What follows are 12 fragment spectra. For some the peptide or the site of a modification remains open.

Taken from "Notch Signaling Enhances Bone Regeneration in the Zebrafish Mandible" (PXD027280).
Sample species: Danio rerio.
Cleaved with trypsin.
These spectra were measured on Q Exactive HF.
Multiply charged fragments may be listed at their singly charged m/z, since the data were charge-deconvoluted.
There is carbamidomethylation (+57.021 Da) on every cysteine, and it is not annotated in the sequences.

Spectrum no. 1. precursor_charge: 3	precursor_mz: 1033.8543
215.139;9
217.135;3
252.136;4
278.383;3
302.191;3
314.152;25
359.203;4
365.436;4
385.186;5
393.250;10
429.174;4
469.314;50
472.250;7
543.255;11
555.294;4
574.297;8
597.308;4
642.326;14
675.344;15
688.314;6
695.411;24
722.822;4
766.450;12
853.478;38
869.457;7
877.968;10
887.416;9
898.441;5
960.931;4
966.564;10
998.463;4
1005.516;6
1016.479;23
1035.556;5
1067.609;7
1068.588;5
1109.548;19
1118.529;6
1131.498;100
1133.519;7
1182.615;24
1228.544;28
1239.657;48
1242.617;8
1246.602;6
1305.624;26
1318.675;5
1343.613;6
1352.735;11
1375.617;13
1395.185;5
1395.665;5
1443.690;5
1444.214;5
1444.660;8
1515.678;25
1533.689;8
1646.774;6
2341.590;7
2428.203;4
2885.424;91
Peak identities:
mz,ion
215.139,b2
252.136,internal-PPG
469.314,y4
574.297,internal-PPGPPQ
695.411,y6
766.450,y7
853.478,y8
869.457,y17-NH3++
877.968,y17++
966.564,y9
1067.609,y10
1239.657,y12
1352.735,y13
2885.424,y28
Candidate: TIPPGPPQTPDEDPFSALGDTLSAPEPPKK [90%]
Modified residues: none; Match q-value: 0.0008; Protein match: Calpastatin (cast, A0A8M3ALB2); Protein's organism: Danio rerio

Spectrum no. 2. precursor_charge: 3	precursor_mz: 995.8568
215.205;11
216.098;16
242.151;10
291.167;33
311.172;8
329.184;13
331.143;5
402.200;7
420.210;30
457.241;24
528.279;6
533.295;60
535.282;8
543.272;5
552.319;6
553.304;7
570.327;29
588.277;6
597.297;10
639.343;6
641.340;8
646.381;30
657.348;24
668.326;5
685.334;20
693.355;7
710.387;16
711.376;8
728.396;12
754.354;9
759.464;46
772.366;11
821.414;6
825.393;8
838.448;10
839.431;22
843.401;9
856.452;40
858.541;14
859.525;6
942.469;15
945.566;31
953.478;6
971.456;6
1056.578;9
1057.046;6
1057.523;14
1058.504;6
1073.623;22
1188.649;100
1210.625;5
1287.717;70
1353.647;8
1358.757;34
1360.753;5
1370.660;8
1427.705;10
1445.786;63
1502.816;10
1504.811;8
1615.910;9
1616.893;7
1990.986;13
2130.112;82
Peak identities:
mz,ion
216.098,b2
242.151,internal-LQ
291.167,y3
311.172,b3-H2O
329.184,b3
331.143,internal-LCG
402.200,y4-H2O
420.210,y4
457.241,b4
533.295,y5
552.319,b5-H2O
553.304,b5-NH3
570.327,b5
639.343,b6-H2O
646.381,y6
710.387,b7-H2O
711.376,b7-NH3
728.396,b7
759.464,y7
838.448,b8-H2O
839.431,b8-NH3
856.452,b8
858.541,y8
945.566,y9
1057.046,y21-NH3++
1073.623,y10
1188.649,y11
1287.717,y12
1353.647,b13-NH3
1358.757,y13
1370.660,b13
1427.705,b14
1445.786,y14
1615.910,y16
2130.112,y21
Candidate: NTLQLSAQPGSLCGLSAVDQSVLILESGK [99%]
Modified residues: only the fixed ones; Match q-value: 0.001

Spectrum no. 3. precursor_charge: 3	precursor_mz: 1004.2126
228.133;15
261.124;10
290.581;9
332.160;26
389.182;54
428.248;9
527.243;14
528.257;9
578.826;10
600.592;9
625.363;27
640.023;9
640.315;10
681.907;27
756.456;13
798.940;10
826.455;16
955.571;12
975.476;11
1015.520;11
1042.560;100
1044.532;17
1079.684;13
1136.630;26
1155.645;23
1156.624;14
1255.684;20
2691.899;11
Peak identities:
mz,ion
228.133,internal-VGA
428.248,b5
527.243,internal-PSENV
1042.560,y10
1136.630,b12
1155.645,y11
Candidate: LSVGADVAPVVQILAYCVLPSENVIAANK [60%]

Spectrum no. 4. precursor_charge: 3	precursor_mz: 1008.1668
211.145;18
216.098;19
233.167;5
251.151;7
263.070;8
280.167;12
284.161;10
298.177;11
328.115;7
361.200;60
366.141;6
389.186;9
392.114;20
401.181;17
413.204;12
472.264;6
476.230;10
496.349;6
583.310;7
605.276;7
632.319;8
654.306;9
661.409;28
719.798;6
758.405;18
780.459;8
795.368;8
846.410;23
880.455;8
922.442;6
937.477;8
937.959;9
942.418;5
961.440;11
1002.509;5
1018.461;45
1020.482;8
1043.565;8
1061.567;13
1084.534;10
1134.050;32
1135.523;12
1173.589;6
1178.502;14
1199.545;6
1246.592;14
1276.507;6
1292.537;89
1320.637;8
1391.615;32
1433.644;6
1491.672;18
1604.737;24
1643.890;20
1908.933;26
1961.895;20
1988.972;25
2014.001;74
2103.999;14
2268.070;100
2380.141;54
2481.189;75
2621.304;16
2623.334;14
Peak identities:
mz,ion
280.167,internal-PTV-H2O
298.177,internal-PTV
361.200,y2
401.181,b4
476.230,y3
605.276,y4
661.409,internal-PTVIHI
758.405,b14-NH3++
846.410,y6
961.440,y7
1002.509,p-NH3+++
1018.461,y8
1043.565,b10-H2O
1061.567,b10
1178.502,y9
1292.537,y10
1391.615,y11
1604.737,y13
1961.895,y16
Candidate: GQNTPTVIHIPLFNVVNCGDQLEDWR [90%]
Modified residues: only the fixed ones; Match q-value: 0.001; Protein match: Si:ch73-55i23.1 (si:ch73-55i23.1, A0A0R4IGS2); Protein's organism: Danio rerio

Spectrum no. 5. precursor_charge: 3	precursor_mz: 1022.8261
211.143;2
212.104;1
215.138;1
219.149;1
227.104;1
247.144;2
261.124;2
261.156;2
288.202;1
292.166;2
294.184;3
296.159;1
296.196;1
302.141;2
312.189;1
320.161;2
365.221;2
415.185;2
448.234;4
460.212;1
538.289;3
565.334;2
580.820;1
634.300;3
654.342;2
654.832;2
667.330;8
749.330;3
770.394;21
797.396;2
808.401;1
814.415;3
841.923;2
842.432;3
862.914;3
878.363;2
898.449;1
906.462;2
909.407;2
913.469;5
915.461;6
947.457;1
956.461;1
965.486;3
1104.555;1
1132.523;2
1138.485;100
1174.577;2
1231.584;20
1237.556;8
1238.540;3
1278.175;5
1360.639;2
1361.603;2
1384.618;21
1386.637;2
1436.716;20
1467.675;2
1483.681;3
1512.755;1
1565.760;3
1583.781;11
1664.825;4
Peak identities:
mz,ion
215.138,internal-TL
219.149,internal-FV-CO
247.144,internal-FV
261.124,internal-PY
288.202,y2
296.159,internal-TPP
448.234,y3
538.289,internal-PPTLE
580.820,b10-H2O++
634.300,y5
654.342,b11++
667.330,internal-PPTLEE
749.330,y6
770.394,b6
841.923,b14++
878.363,y7
906.462,b15-H2O++
915.461,b15++
947.457,b8-NH3
1138.485,y9
1237.556,y10
1384.618,y11
1436.716,b12
1483.681,y12
1565.760,b13-H2O
1583.781,b13
1664.825,b14-H2O
Candidate: RQQQQTPPTLEEFVFVPYEDADCLR [99%]
Modified residues: only the fixed ones; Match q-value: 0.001; Protein match: Fatty acid synthase (fasn, A0AC58GYB1); Protein's organism: Danio rerio

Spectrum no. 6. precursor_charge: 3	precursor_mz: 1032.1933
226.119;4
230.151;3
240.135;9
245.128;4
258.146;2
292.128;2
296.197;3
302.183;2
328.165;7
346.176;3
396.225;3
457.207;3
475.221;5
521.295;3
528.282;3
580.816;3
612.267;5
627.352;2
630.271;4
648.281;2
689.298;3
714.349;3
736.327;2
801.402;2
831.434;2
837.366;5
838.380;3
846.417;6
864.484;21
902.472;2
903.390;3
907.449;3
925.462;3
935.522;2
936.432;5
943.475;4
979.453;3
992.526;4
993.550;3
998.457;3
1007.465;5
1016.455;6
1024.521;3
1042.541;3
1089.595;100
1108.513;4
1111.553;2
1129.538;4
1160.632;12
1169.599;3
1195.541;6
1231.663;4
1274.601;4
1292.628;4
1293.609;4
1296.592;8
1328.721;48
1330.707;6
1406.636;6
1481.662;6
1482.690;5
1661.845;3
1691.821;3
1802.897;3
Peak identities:
mz,ion
226.119,internal-APG
230.151,y2-H2O
240.135,internal-PAA
245.128,internal-PF
258.146,internal-GSI
296.197,internal-PVV
328.165,internal-PFT-H2O
346.176,internal-PFT
475.221,internal-PFTE
521.295,y5
580.816,y12++
630.271,b7-H2O
648.281,b7
864.484,y8
925.462,b10-H2O
935.522,y9
943.475,b10
992.526,y10
1024.521,b11-H2O
1042.541,b11
1089.595,y11
1111.553,b12-H2O
1160.632,y12
1231.663,y13
1292.628,b13
1328.721,y14
Candidate: SGSIDSTPVVVSYPFTEPAAPGAPFVSSVTK [90%]
Modified residues: none; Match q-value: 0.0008; Protein match: Titin isoform X1 (ttn.2, A0AC58GHF7); Protein's organism: Danio rerio

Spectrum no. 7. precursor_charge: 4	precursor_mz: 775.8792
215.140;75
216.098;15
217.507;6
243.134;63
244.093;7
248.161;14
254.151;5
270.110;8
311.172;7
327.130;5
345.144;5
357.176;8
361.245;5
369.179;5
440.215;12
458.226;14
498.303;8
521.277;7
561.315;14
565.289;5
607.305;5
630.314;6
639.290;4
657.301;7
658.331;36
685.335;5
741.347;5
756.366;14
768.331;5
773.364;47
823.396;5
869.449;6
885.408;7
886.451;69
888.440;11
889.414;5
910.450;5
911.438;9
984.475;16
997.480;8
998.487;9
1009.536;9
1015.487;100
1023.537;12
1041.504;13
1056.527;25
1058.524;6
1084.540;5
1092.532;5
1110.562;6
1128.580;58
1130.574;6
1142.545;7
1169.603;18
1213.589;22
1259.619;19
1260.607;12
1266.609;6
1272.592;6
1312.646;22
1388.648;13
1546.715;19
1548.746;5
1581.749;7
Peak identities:
mz,ion
215.140,a2
216.098,internal-NT
243.134,b2
244.093,internal-EN
248.161,y2
327.130,internal-ENT-H2O
345.144,internal-ENT
357.176,b3
361.245,y3
440.215,b4-H2O
458.226,b4
498.303,y4
630.314,y10++
658.331,y5
773.364,y6
823.396,y14++
886.451,y7
997.480,y8-H2O
998.487,y8-H2O iso1
1015.487,y8
1041.504,y18++
1110.562,y9-H2O
1128.580,y9
1213.589,b22-NH3++
1259.619,y10
1388.648,y11
1546.715,y13
Candidate: IENTIEAFTHAVEVGTEMLELDCHLTK [99%]
Modified residues: only the fixed ones; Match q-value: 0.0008; Protein match: Glycerophosphodiester phosphodiesterase domain containing 3 (gdpd3a, Q6P2T3); Protein's organism: Danio rerio

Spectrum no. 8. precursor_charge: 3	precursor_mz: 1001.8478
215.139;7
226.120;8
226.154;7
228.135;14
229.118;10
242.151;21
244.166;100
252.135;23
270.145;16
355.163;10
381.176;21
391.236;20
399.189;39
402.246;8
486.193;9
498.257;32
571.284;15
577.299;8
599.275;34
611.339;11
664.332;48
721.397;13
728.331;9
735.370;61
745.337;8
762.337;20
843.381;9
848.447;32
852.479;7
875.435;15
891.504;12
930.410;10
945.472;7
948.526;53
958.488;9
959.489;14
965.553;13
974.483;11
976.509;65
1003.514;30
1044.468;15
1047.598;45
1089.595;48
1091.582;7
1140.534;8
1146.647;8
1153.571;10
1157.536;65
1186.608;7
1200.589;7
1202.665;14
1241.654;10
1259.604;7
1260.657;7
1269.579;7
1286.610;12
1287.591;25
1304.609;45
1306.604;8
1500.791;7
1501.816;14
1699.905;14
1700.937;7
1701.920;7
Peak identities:
mz,ion
226.154,y2-H2O
228.135,internal-NL
229.118,internal-EV
242.151,internal-LQ
244.166,y2
252.135,internal-PAT-H2O
270.145,internal-PAT
391.236,y3
399.189,internal-PATE
498.257,internal-PATEV
577.299,y5
599.275,b6-NH3
611.339,internal-PATEVL
664.332,y6
735.370,y7
745.337,b7
848.447,y8
930.410,b9
958.488,y9-H2O
959.489,y9-NH3
976.509,y9
1044.468,b10
1089.595,y10
1140.534,b11-NH3
1157.536,b11
1202.665,y11
1286.610,b12-H2O
1287.591,b12-NH3
1304.609,b12
1699.905,y16
Candidate: LAETNSEGQNLFPATEVLLQLASDAFPK [99%]
Modified residues: none; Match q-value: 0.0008; Protein match: NBAS subunit of NRZ tethering complex (nbas, Q5TYW4); Protein's organism: Danio rerio

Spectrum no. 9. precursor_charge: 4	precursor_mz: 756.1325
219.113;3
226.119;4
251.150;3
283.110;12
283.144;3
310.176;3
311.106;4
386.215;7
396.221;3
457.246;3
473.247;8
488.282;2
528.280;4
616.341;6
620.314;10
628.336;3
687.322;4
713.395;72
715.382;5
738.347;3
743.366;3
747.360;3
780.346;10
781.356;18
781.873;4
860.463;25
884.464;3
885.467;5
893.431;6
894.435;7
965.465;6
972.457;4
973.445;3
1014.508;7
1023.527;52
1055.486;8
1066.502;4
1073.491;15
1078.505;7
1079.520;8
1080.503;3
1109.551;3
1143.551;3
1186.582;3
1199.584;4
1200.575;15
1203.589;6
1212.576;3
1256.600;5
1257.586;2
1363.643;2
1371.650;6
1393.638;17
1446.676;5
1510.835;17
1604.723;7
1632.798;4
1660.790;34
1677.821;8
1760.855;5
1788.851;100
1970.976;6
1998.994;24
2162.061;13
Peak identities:
mz,ion
226.119,internal-QP
396.221,internal-PAVQ
488.282,y4
616.341,y5
713.395,y6
781.356,b14++
860.463,y7
1023.527,y8
1203.589,b21++
1393.638,b12
1632.798,a15
1660.790,b15
1760.855,a16
1788.851,b16
1998.994,b18
2162.061,b19
Candidate: ALEEELDRNADHPAVQPIYFPQELAR [90%]
Modified residues: none; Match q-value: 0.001; Protein match: Heme oxygenase (hmox1a, B0UXS0); Protein's organism: Danio rerio

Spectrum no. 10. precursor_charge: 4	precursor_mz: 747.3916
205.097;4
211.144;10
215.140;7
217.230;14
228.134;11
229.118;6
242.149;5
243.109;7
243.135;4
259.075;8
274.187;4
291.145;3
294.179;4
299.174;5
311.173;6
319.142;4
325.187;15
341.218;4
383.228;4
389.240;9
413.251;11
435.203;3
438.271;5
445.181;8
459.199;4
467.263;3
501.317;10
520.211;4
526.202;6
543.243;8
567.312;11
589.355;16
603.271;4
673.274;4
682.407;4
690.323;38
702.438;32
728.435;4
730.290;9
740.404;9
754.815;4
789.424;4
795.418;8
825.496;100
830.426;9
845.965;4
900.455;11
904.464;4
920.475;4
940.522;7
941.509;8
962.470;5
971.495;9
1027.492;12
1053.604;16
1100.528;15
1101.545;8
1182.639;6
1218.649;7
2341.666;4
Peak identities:
mz,ion
341.218,internal-NIL
389.240,y3
589.355,y5
690.323,b5
702.438,y6
900.455,b7
971.495,b8
1100.528,b9
1218.649,y11
Candidate: LHEYFPIAELGQLQEDSSNILSILEK [90%]
Modified residues: none; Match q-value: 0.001; Protein match: Integrin beta-4 isoform X1 (itgb4, A0AC58G6C8); Protein's organism: Danio rerio

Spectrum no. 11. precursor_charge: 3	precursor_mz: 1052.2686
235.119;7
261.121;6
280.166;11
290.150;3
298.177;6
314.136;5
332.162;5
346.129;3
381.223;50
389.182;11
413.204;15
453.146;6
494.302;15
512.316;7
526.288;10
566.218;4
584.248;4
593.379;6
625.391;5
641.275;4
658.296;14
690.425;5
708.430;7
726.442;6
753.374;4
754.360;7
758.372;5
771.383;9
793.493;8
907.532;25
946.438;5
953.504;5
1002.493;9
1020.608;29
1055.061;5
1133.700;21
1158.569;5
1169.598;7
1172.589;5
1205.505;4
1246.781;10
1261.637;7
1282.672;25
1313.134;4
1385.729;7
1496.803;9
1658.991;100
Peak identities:
mz,ion
235.119,internal-PH
280.166,internal-PSI-H2O
298.177,internal-PSI
314.136,internal-PSE
381.223,y3
413.204,internal-PSEV
494.302,y4
512.316,b5
526.288,internal-PSEVI
593.379,y5
625.391,internal-PSITIL
708.430,b7-H2O
726.442,b7
793.493,y7
907.532,y8
1020.608,y9
1133.700,y10
1246.781,y11
1496.803,b14
1658.991,y15
Candidate: LTPSITILGCNVNIPSEVIILNSIVLPHK [90%]
Modified residues: only the fixed ones; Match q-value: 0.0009; Protein match: Mannose-1-phosphate guanylyltransferase regulatory subunit alpha-A (gmppaa, Q6GMK8); Protein's organism: Danio rerio

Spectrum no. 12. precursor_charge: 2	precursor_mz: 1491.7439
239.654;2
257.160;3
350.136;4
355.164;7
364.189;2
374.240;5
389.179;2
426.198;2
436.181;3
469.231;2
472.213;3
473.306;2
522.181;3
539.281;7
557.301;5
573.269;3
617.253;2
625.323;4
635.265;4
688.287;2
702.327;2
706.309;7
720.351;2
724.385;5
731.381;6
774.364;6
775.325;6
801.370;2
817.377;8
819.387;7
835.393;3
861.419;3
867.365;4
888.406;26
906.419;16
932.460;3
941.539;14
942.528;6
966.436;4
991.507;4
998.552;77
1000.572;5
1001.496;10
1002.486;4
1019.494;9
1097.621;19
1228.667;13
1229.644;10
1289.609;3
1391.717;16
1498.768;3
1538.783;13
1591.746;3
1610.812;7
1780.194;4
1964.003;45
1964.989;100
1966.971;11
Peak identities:
mz,ion
257.160,y2-H2O
350.136,internal-GEY
355.164,internal-PEQ
374.240,y3
426.198,internal-PEQA
469.231,internal-PIEE
473.306,y4
539.281,b6-H2O
557.301,b6
573.269,internal-PEQAF
720.351,b7
731.381,y6
817.377,b8-H2O
835.393,b8
888.406,b9-H2O
906.419,b9
941.539,y8
991.507,a10
998.552,y9
1001.496,b10-H2O
1019.494,b10
1097.621,y10
1228.667,y11
1391.717,y12
1538.783,y13
1591.746,b15
1964.003,y17
Candidate: SILGGEYDALPEQAFYMVGPIEEVVQK [99%]
Modified residues: none; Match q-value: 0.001; Protein match: ATP synthase subunit beta (atp5f1b, A8WGC6); Protein's organism: Danio rerio